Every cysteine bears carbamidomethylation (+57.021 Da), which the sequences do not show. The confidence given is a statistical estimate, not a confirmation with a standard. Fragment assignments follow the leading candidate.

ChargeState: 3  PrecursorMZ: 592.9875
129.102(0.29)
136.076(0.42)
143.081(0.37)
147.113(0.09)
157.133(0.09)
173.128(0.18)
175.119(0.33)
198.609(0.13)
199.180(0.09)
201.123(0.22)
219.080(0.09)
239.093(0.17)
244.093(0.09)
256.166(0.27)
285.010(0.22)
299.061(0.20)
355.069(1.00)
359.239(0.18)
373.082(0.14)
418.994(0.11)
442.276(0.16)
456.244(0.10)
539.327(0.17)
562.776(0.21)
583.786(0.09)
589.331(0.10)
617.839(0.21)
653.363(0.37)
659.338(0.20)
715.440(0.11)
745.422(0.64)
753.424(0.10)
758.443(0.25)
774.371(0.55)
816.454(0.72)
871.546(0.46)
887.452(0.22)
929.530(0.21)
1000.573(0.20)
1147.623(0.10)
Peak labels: [(175.12, "y1 +R"), (359.24, "y3 +LA"), (715.44, "y6 +KLD"), (871.55, "y8 +GV"), (1000.57, "y9 +E"), (617.84, "y11++ +SF"), (653.36, "y12++ +A"), (753.42, "y14++ +SL"), (143.08, "b2 +AA")]
Proposed peptide: AAESLASFEGVKLDLAR [near certain, 99%]
Chemical formula: C78H129N21O26; Calculated monoisotopic mass: 1775.9418 Da; Matched intensity: 24%; Protein's organism: Sordaria macrospora

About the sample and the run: The sample originates from Sordaria macrospora. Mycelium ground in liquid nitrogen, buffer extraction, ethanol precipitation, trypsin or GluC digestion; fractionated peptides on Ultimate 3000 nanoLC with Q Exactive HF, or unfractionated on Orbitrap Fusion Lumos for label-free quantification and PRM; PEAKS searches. Conditions of this sample: strain: R19027 (wild type); genotype: wild type; genome: PRJNA391581; material: mycelium; time: 7 days; medium: BMM liquid medium; method: trypsin digestion, pH 8. The enzyme used for digestion was trypsin.